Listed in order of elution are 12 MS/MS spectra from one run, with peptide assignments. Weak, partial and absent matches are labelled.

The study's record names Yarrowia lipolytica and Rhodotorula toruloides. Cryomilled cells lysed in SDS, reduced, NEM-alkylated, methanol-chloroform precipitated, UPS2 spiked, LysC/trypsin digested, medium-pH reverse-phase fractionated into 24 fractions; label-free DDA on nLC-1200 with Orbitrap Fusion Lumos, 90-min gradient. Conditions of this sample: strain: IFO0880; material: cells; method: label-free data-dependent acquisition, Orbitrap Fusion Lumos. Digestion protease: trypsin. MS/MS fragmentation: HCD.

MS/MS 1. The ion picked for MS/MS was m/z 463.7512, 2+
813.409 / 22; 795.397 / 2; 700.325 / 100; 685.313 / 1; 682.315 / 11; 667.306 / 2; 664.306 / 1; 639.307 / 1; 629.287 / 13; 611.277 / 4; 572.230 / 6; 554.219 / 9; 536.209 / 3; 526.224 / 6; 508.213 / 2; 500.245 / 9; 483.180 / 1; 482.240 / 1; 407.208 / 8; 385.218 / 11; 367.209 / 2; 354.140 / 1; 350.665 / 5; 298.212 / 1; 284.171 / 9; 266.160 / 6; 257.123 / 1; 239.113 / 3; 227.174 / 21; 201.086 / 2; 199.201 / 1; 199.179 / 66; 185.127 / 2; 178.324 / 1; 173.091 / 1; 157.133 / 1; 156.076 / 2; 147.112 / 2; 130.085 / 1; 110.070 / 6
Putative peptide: LLAEDTHK
Probability correct: 0.99
Modified residues: none
Assigned peaks:
813.409 / 22 y7; 795.397 / 2 y7-H2O; 700.325 / 100 y6; 685.313 / 1 ?; 682.315 / 11 y6-H2O; 667.306 / 2 ?; 664.306 / 1 ?; 639.307 / 1 ?; 629.287 / 13 y5; 611.277 / 4 y5-H2O; 572.230 / 6 ?; 554.219 / 9 ?; 536.209 / 3 ?; 526.224 / 6 ?; 508.213 / 2 ?; 500.245 / 9 y4; 483.180 / 1 int. EDTH; 482.240 / 1 y4-H2O; 407.208 / 8 y7 2+; 385.218 / 11 y3; 367.209 / 2 y3-H2O; 354.140 / 1 int. DTH; 350.665 / 5 y6 2+; 298.212 / 1 b3; 284.171 / 9 y2; 266.160 / 6 y2-H2O; 257.123 / 1 ?; 239.113 / 3 int. TH; 227.174 / 21 b2; 201.086 / 2 int. AE; 199.201 / 1 ?; 199.179 / 66 a2; 185.127 / 2 int. LA; 178.324 / 1 ?; 173.091 / 1 int. AE-CO; 157.133 / 1 int. LA-CO; 156.076 / 2 ?; 147.112 / 2 y1; 130.085 / 1 y1-NH3; 110.070 / 6 immonium H

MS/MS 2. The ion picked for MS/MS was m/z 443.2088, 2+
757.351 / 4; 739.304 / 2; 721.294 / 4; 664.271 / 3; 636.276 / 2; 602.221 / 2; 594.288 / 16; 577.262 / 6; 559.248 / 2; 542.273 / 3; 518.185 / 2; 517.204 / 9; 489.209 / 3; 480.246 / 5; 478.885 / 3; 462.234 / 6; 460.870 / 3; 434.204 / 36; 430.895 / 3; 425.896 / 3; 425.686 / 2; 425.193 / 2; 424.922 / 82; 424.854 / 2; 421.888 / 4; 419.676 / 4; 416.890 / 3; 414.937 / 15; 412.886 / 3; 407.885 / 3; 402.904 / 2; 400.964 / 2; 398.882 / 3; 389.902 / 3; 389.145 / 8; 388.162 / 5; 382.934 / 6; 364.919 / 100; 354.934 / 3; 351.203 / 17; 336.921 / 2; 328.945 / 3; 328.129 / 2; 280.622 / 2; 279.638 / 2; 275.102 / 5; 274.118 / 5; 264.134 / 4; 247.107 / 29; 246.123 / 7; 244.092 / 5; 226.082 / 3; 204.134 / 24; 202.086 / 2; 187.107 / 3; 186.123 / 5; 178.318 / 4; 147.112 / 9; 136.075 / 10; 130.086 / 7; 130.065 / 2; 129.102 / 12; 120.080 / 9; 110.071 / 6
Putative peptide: QYNEFGK
Probability correct: 0.99
Modified residues: none
Assigned peaks:
757.351 / 4 y6; 739.304 / 2 b6; 721.294 / 4 b6-H2O; 664.271 / 3 b5-H2O; 636.276 / 2 ?; 602.221 / 2 ?; 594.288 / 16 y5; 577.262 / 6 y5-NH3; 559.248 / 2 ?; 542.273 / 3 ?; 518.185 / 2 b4-NH3; 517.204 / 9 b4-H2O; 489.209 / 3 ?; 480.246 / 5 y4; 478.885 / 3 ?; 462.234 / 6 y4-H2O; 460.870 / 3 ?; 434.204 / 36 prec-H2O 2+; 430.895 / 3 ?; 425.896 / 3 ?; 425.686 / 2 ?; 425.193 / 2 ?; 424.922 / 82 ?; 424.854 / 2 ?; 421.888 / 4 ?; 419.676 / 4 ?; 416.890 / 3 ?; 414.937 / 15 ?; 412.886 / 3 ?; 407.885 / 3 ?; 402.904 / 2 ?; 400.964 / 2 ?; 398.882 / 3 ?; 389.902 / 3 ?; 389.145 / 8 b3-NH3; 388.162 / 5 b3-H2O; 382.934 / 6 ?; 364.919 / 100 ?; 354.934 / 3 ?; 351.203 / 17 y3; 336.921 / 2 ?; 328.945 / 3 ?; 328.129 / 2 ?; 280.622 / 2 ?; 279.638 / 2 ?; 275.102 / 5 b2-NH3; 274.118 / 5 b2-H2O; 264.134 / 4 a2; 247.107 / 29 ?; 246.123 / 7 ?; 244.092 / 5 ?; 226.082 / 3 ?; 204.134 / 24 y2; 202.086 / 2 ?; 187.107 / 3 y2-NH3; 186.123 / 5 y2-H2O; 178.318 / 4 ?; 147.112 / 9 y1; 136.075 / 10 immonium Y; 130.086 / 7 y1-NH3; 130.065 / 2 ?; 129.102 / 12 y1-H2O; 120.080 / 9 immonium F; 110.071 / 6 ?

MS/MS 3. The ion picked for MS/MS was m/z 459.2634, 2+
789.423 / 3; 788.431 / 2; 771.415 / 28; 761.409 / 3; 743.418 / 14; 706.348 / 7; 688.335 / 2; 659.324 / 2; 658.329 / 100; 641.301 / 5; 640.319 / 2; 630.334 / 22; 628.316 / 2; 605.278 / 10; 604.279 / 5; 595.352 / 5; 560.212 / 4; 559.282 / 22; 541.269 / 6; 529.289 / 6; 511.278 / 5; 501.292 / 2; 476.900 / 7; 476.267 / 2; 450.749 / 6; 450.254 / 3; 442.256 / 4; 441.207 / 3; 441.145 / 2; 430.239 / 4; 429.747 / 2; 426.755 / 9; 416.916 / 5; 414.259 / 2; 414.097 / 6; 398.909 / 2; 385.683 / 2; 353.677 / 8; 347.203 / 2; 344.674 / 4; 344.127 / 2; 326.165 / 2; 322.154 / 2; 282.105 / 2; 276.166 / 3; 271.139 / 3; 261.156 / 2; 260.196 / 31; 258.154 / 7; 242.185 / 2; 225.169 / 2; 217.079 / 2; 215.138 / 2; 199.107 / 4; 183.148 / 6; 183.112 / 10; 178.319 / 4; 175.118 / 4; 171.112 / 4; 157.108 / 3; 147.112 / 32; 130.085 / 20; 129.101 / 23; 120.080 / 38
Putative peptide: RWVSEIK
Probability correct: 0.75
Assigned peaks:
789.423 / 3 ?; 788.431 / 2 ?; 771.415 / 28 b6; 761.409 / 3 y6; 743.418 / 14 y6-H2O; 706.348 / 7 ?; 688.335 / 2 ?; 659.324 / 2 ?; 658.329 / 100 b5; 641.301 / 5 b5-NH3; 640.319 / 2 b5-H2O; 630.334 / 22 a5; 628.316 / 2 ?; 605.278 / 10 ?; 604.279 / 5 ?; 595.352 / 5 ?; 560.212 / 4 ?; 559.282 / 22 ?; 541.269 / 6 ?; 529.289 / 6 b4; 511.278 / 5 b4-H2O; 501.292 / 2 a4; 476.900 / 7 ?; 476.267 / 2 y4; 450.749 / 6 prec-NH3 2+; 450.254 / 3 prec-H2O 2+; 442.256 / 4 b3; 441.207 / 3 ?; 441.145 / 2 ?; 430.239 / 4 ?; 429.747 / 2 ?; 426.755 / 9 ?; 416.916 / 5 ?; 414.259 / 2 a3; 414.097 / 6 ?; 398.909 / 2 ?; 385.683 / 2 ?; 353.677 / 8 ?; 347.203 / 2 ?; 344.674 / 4 ?; 344.127 / 2 ?; 326.165 / 2 b2-NH3; 322.154 / 2 ?; 282.105 / 2 ?; 276.166 / 3 ?; 271.139 / 3 ?; 261.156 / 2 ?; 260.196 / 31 y2; 258.154 / 7 ?; 242.185 / 2 y2-H2O; 225.169 / 2 ?; 217.079 / 2 int. SE; 215.138 / 2 ?; 199.107 / 4 ?; 183.148 / 6 ?; 183.112 / 10 ?; 178.319 / 4 ?; 175.118 / 4 ?; 171.112 / 4 ?; 157.108 / 3 ?; 147.112 / 32 y1; 130.085 / 20 y1-NH3; 129.101 / 23 y1-H2O; 120.080 / 38 ?

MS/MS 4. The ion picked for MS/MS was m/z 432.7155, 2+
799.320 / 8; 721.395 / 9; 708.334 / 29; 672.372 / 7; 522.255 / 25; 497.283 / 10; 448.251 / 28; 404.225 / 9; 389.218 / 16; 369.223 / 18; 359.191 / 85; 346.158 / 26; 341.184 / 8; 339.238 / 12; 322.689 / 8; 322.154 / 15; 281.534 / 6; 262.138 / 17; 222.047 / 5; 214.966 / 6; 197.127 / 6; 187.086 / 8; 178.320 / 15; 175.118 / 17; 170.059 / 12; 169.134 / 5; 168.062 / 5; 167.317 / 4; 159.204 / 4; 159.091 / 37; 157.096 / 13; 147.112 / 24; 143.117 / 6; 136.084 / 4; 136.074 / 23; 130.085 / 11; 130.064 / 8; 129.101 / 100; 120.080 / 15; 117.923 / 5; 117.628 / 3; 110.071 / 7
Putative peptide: GVWYPDK
Probability correct: 0.90
Modified residues: none
Assigned peaks:
799.320 / 8 ?; 721.395 / 9 ?; 708.334 / 29 y5; 672.372 / 7 ?; 522.255 / 25 y4; 497.283 / 10 ?; 448.251 / 28 ?; 404.225 / 9 ?; 389.218 / 16 ?; 369.223 / 18 ?; 359.191 / 85 y3; 346.158 / 26 y5-NH3 2+; 341.184 / 8 y3-H2O; 339.238 / 12 ?; 322.689 / 8 ?; 322.154 / 15 ?; 281.534 / 6 ?; 262.138 / 17 y2; 222.047 / 5 ?; 214.966 / 6 ?; 197.127 / 6 ?; 187.086 / 8 ?; 178.320 / 15 ?; 175.118 / 17 ?; 170.059 / 12 ?; 169.134 / 5 ?; 168.062 / 5 ?; 167.317 / 4 ?; 159.204 / 4 ?; 159.091 / 37 immonium W; 157.096 / 13 b2; 147.112 / 24 y1; 143.117 / 6 ?; 136.084 / 4 ?; 136.074 / 23 immonium Y; 130.085 / 11 y1-NH3; 130.064 / 8 ?; 129.101 / 100 a2; 120.080 / 15 ?; 117.923 / 5 ?; 117.628 / 3 ?; 110.071 / 7 ?

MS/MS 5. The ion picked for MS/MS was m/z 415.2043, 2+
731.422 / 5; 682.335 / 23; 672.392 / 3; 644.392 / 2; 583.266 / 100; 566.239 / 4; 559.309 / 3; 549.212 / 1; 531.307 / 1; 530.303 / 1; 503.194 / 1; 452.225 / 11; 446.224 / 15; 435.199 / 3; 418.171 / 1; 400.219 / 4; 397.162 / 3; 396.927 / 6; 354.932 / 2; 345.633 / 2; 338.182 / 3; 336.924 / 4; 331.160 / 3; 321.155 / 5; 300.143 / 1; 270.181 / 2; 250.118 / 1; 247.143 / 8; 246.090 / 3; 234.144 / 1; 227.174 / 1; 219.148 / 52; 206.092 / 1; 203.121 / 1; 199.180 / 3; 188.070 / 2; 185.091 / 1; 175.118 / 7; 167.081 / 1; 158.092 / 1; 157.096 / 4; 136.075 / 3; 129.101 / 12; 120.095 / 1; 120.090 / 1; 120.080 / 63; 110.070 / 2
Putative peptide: not identified

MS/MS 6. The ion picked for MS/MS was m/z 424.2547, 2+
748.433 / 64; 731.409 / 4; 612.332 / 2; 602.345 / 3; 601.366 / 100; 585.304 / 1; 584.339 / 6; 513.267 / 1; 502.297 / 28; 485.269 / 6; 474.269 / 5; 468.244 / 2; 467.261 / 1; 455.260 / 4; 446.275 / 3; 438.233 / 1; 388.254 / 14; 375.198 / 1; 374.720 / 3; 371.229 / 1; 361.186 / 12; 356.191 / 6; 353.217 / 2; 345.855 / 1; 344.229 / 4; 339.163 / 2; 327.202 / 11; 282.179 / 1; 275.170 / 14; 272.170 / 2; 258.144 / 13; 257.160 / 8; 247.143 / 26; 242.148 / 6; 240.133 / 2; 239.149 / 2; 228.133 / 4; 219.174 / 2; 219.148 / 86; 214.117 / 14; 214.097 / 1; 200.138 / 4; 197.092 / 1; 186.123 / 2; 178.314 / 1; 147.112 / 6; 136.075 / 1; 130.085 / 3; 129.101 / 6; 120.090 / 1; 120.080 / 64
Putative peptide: VFVNLQK
Probability correct: 0.98
Modified residues: none
Assigned peaks:
748.433 / 64 y6; 731.409 / 4 y6-NH3; 612.332 / 2 ?; 602.345 / 3 ?; 601.366 / 100 y5; 585.304 / 1 ?; 584.339 / 6 y5-NH3; 513.267 / 1 ?; 502.297 / 28 y4; 485.269 / 6 y4-NH3; 474.269 / 5 int. FVNL; 468.244 / 2 ?; 467.261 / 1 ?; 455.260 / 4 int. VNLQ; 446.275 / 3 ?; 438.233 / 1 ?; 388.254 / 14 y3; 375.198 / 1 ?; 374.720 / 3 y6 2+; 371.229 / 1 y3-NH3; 361.186 / 12 int. FVN; 356.191 / 6 int. NLQ; 353.217 / 2 ?; 345.855 / 1 ?; 344.229 / 4 ?; 339.163 / 2 ?; 327.202 / 11 int. VNL; 282.179 / 1 ?; 275.170 / 14 y2; 272.170 / 2 ?; 258.144 / 13 y2-NH3; 257.160 / 8 y2-H2O; 247.143 / 26 b2; 242.148 / 6 int. LQ; 240.133 / 2 ?; 239.149 / 2 ?; 228.133 / 4 int. NL; 219.174 / 2 ?; 219.148 / 86 a2; 214.117 / 14 int. VN; 214.097 / 1 ?; 200.138 / 4 int. NL-CO; 197.092 / 1 ?; 186.123 / 2 int. VN-CO; 178.314 / 1 ?; 147.112 / 6 y1; 136.075 / 1 ?; 130.085 / 3 y1-NH3; 129.101 / 6 y1-H2O; 120.090 / 1 ?; 120.080 / 64 immonium F

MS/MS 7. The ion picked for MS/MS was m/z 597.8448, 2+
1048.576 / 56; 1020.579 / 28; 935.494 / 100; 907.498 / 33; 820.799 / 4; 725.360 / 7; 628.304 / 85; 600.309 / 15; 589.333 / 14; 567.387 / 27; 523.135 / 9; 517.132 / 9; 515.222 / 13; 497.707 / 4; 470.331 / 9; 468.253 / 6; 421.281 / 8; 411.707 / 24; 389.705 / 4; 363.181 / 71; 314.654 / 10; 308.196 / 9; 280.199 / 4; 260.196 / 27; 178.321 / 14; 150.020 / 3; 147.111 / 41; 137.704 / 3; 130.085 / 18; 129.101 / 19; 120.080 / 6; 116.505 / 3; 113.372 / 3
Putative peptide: RDENLPPLIK
Probability correct: 0.95
Modified residues: none
Assigned peaks:
1048.576 / 56 b9; 1020.579 / 28 y9-H2O; 935.494 / 100 b8; 907.498 / 33 a8; 820.799 / 4 ?; 725.360 / 7 b6; 628.304 / 85 b5; 600.309 / 15 a5; 589.333 / 14 prec-NH3 2+; 567.387 / 27 y5; 523.135 / 9 ?; 517.132 / 9 ?; 515.222 / 13 b4; 497.707 / 4 ?; 470.331 / 9 y4; 468.253 / 6 b8 2+; 421.281 / 8 int. LPPL; 411.707 / 24 b7 2+; 389.705 / 4 ?; 363.181 / 71 b6 2+; 314.654 / 10 b5 2+; 308.196 / 9 int. LPP; 280.199 / 4 ?; 260.196 / 27 y2; 178.321 / 14 ?; 150.020 / 3 ?; 147.111 / 41 y1; 137.704 / 3 ?; 130.085 / 18 y1-NH3; 129.101 / 19 y1-H2O; 120.080 / 6 ?; 116.505 / 3 ?; 113.372 / 3 ?

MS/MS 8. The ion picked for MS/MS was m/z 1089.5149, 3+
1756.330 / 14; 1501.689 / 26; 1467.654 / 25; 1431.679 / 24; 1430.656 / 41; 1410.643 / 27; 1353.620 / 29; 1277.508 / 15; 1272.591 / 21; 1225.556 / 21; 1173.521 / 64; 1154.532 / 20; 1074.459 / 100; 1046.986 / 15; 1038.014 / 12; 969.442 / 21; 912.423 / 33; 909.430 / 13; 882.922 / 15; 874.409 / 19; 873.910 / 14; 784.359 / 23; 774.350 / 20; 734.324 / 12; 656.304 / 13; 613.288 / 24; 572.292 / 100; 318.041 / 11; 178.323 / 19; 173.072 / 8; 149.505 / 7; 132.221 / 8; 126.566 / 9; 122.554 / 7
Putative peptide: unassigned

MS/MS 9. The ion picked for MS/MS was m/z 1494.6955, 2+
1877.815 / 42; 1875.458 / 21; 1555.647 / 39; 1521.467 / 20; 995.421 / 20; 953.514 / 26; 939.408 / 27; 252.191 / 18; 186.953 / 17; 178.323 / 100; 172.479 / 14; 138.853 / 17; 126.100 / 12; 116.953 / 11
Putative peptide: LLQDAGVQQGTPPQPIGDYDDMNTASEK
Probability correct: 0.60
Assigned peaks:
1877.815 / 42 y17; 1875.458 / 21 ?; 1555.647 / 39 y14; 1521.467 / 20 ?; 995.421 / 20 ?; 953.514 / 26 b9; 939.408 / 27 y17 2+; 252.191 / 18 ?; 186.953 / 17 ?; 178.323 / 100 ?; 172.479 / 14 ?; 138.853 / 17 ?; 126.100 / 12 ?; 116.953 / 11 ?

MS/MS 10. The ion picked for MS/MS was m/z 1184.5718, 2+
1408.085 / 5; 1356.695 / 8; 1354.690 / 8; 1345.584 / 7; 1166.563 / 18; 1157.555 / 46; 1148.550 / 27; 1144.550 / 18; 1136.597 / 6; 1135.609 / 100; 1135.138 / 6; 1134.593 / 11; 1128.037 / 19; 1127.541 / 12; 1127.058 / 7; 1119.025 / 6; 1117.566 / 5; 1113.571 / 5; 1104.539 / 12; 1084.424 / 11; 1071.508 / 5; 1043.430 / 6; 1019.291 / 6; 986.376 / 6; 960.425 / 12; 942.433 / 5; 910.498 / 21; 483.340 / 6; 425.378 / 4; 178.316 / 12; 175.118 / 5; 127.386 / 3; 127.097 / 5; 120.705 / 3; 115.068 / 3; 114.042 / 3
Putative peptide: no reliable match

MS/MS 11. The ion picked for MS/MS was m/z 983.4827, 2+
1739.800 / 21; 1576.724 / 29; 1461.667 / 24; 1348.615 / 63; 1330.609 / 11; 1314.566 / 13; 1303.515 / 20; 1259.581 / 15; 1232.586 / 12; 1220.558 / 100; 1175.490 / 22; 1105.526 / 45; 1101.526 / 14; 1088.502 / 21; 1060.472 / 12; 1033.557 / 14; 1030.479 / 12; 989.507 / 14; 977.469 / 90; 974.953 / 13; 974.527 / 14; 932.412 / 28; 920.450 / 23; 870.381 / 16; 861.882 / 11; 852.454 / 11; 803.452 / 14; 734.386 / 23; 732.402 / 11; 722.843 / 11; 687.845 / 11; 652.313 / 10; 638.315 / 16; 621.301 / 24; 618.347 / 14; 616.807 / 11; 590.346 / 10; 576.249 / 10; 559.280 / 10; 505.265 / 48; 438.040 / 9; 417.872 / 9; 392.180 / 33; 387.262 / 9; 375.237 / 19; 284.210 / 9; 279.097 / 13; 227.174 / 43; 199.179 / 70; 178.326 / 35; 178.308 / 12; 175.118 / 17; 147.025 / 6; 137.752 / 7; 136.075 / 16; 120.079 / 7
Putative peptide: not identified

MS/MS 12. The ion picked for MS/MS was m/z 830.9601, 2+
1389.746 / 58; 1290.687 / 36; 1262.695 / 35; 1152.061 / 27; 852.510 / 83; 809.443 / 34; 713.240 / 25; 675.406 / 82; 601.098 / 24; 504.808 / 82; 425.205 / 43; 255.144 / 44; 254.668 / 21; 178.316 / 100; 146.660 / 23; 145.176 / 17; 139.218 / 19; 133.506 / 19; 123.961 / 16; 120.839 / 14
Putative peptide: (pyro)-QAELVERPWVVVPR
Probability correct: 0.90
Modified residues: cyclisation to pyroglutamate on the N-terminus; Protein match: Proteophosphoglycan ppg4 (FGENESH: predicted gene_7.318, A0A0K3CHH3); Protein's organism: Rhodotorula toruloides
Assigned peaks:
1389.746 / 58 b12; 1290.687 / 36 b11; 1262.695 / 35 a11; 1152.061 / 27 ?; 852.510 / 83 y7; 809.443 / 34 ?; 713.240 / 25 ?; 675.406 / 82 y11 2+; 601.098 / 24 ?; 504.808 / 82 y8 2+; 425.205 / 43 b4; 255.144 / 44 y2-NH3; 254.668 / 21 ?; 178.316 / 100 ?; 146.660 / 23 ?; 145.176 / 17 ?; 139.218 / 19 ?; 133.506 / 19 ?; 123.961 / 16 ?; 120.839 / 14 ?